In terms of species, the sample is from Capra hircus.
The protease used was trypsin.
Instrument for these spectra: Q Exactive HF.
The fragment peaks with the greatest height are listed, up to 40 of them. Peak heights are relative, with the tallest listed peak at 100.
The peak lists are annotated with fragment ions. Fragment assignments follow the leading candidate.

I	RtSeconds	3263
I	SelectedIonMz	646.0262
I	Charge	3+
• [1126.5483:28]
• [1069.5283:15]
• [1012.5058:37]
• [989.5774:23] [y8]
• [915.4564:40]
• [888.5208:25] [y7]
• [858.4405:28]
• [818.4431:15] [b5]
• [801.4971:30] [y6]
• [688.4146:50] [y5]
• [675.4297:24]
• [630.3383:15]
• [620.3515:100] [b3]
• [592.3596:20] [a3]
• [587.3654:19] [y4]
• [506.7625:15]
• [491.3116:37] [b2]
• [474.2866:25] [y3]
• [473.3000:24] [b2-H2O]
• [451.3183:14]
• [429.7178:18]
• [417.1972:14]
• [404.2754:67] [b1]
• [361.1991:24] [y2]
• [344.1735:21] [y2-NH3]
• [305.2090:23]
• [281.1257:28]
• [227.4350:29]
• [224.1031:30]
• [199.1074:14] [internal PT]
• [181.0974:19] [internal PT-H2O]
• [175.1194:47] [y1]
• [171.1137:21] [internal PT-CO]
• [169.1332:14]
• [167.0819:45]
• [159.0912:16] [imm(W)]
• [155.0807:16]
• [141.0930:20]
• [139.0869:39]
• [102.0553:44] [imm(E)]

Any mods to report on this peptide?
Yes. What should be reported: an iTRAQ 8-plex tag on the N-terminus.

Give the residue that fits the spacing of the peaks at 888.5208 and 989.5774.
The gap amounts to 101.0566; the matching residue is threonine (T) at residue mass 101.0477.

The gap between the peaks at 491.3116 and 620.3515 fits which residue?
The two peaks differ by 129.0399; this matches glutamate (E), residue mass 129.0426.

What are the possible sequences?
1. (+304.21)-VSEPTETSLTLLWR	near certain, 99%

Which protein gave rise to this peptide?
Tenascin (TNC, A0A452FGG8), residues 993 to 1006 (not unique: other genes encoding it, 10).

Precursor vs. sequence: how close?
Computed m/z 646.0279, giving -2.7 ppm error.

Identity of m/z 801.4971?
That's y6 at m/z 801.4971, in other words the last 6 residues (LTLLWR), charge 1+.